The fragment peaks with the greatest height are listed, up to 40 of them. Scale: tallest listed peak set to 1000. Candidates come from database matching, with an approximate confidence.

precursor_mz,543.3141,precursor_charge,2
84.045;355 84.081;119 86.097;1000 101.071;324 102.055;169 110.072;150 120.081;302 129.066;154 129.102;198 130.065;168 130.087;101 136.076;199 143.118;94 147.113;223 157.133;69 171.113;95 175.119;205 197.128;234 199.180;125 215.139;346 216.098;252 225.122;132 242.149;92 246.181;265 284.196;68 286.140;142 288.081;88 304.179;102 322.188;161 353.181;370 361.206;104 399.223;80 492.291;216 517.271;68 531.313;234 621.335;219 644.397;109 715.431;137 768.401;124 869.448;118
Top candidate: ELQALGLDVK
Reliability: confident, 99%
Also possible: -
Mods: none | Molecular formula: C48H84N12O16 | Theoretical neutral mass: 1084.6128 Da | Precursor mass error: +0.8 ppm | Explained intensity: 62% | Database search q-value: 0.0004 | Observed mass: 1084.614 Da
Annotated peaks: {"147.113": "y1 +K", "246.181": "y2 +V", "361.206": "y3 +D", "531.313": "y5 +GL", "644.397": "y6 +L", "715.431": "y7 +A", "129.102": "y1-18", "130.087": "y1-17", "225.122": "b2-18", "353.181": "b3-18", "102.055": "a1", "215.139": "a2", "143.118": "int. LG-28", "171.113": "int. LG", "242.149": "int. LQ", "284.196": "int. LGL", "286.140": "int. GLD", "399.223": "int. LGLD", "84.045": "immonium E-18", "84.081": "immonium K-17", "86.097": "immonium L/I", "101.071": "immonium Q"}

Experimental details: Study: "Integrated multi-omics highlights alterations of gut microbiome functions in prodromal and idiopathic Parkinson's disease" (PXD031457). Conditions of this sample: organism: human gut metagenome; material: feces. enzyme=trypsin. The instrument in this experiment was Q Exactive HF.